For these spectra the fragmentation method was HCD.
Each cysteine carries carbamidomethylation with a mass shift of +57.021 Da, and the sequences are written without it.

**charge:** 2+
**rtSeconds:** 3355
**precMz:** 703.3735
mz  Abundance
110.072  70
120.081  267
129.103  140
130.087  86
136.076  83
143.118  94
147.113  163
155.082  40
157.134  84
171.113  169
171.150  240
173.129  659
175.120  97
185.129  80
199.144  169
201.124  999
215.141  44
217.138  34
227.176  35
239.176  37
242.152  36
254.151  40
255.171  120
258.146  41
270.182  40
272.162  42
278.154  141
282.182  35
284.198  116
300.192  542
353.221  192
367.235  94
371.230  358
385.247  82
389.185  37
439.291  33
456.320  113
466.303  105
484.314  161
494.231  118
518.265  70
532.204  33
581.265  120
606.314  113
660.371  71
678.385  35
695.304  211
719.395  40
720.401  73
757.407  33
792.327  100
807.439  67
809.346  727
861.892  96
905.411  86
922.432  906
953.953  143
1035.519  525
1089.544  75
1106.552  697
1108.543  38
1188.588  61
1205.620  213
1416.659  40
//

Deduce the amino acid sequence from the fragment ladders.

The precursor ion (m/z 703.3735, charge 2+) has a neutral mass of 1404.732 Da.

y ions, from the C-terminus, starting at water plus a proton (19.018):
y1 147.113: +128.095 = K
y2 278.154: +131.041 = M
y4 494.231: +216.077 = a gap that may be D + T, or E + S (this step gives no order)
y5 581.265: +87.034 = S
y6 695.304: +114.039 = N
y7 809.346: +114.042 = N
y8 922.432: +113.086 = L/I
y9 1035.519: +113.087 = L/I
y10 1106.552: +71.033 = A
y11 1205.620: +99.068 = V
Between the last y ion and the whole peptide (MH+): 200.12 = a gap that may be L/I + S, or T + V (this step gives no order)

b series | from N-terminus | start H+ (1.007):
b2 201.124: +200.117 = a gap that may be L/I + S, or T + V (this step gives no order)
b3 300.192: +99.068 = V
b4 371.230: +71.038 = A
b5 484.314: +113.084 = L/I

These steps get as far as {200.117}VALLNNS{216.077}MK, leaving the gaps open. I and L are not distinguished.

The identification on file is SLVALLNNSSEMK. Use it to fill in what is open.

The gap of 200.117 is SL, calculated 200.116.
The gap of 216.077 is SE, calculated 216.075.
Whole peptide: calculated 1404.728 Da, measured 1404.732.

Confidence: 0.99
Peaks accounted for: y1 147.113, y2 278.154, y4 494.231, y5 581.265, y6 695.304, y7 809.346, y8 922.432, y9 1035.519, y9++ 518.265, y10 1106.552, y11 1205.620, b2 201.124, b3 300.192, b4 371.230, b5 484.314, y1-H2O 129.103, y1-NH3 130.087, y3-H2O 389.185, y7-NH3 792.327, y8-NH3 905.411, y11-NH3 1188.588, b3-H2O 282.182, b4-H2O 353.221, b5-H2O 466.303, a2 173.129, a5 456.320, int. VA-CO 143.118, int. AL-CO 157.134, int. VA 171.113, int. AL 185.129, int. LL 227.176, int. LVA 284.198